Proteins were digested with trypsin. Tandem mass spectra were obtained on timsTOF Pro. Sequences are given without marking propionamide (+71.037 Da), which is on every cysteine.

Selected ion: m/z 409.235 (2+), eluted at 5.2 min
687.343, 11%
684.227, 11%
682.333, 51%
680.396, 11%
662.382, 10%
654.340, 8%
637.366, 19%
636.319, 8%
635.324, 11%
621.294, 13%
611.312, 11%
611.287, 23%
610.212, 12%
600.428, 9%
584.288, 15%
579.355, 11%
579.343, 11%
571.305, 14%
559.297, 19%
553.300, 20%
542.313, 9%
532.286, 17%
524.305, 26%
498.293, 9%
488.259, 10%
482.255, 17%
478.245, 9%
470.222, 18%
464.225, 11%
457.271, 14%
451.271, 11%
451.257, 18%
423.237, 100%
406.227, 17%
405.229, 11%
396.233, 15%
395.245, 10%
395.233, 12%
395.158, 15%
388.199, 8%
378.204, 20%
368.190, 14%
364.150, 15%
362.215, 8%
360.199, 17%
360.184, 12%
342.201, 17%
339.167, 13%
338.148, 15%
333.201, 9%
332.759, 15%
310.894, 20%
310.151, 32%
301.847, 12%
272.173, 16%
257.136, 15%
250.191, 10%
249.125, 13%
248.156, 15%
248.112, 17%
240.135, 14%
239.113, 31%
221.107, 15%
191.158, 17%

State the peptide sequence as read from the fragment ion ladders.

With m/z 409.235 and charge 2+, the precursor has a neutral mass of 816.455 Da.

The y series is read from the C-terminus and starts from water plus a proton (19.018):
y2 248.156: +229.138 = a gap (could be K + T, in either order)
y3 395.233: +147.077 = F
y5 579.355: +184.122 = a gap (could be A + L/I, in either order)
y6 680.396: +101.041 = T
MH+ - last y ion: 137.07 = H

b ions: N-terminus first, starting mass one proton (1.007):
b2 239.113: +238.106 = a gap (could be H + T, in either order)
b3 310.151: +71.038 = A
b4 423.237: +113.086 = L/I
The gap from the last b ion to the whole peptide (MH+, less water) is 376.22, which corresponds to a gap, not read here

Sequence with mass gaps: HTALF{229.138}. Read L as L or I.

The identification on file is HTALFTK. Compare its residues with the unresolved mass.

229.138 = TK (calculated 229.143)
Total: 816.449 Da calculated, 816.455 Da from the precursor.

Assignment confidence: 0.90
Fragment assignments: 221.11 [b2-H2O]; 239.11 [b2]; 248.16 [y2]; 310.15 [b3]; 378.20 [y3-NH3]; 395.23 [y3]; 405.23 [b4-H2O]; 423.24 [b4]; 579.36 [y5]; 662.38 [y6-H2O]; 680.40 [y6]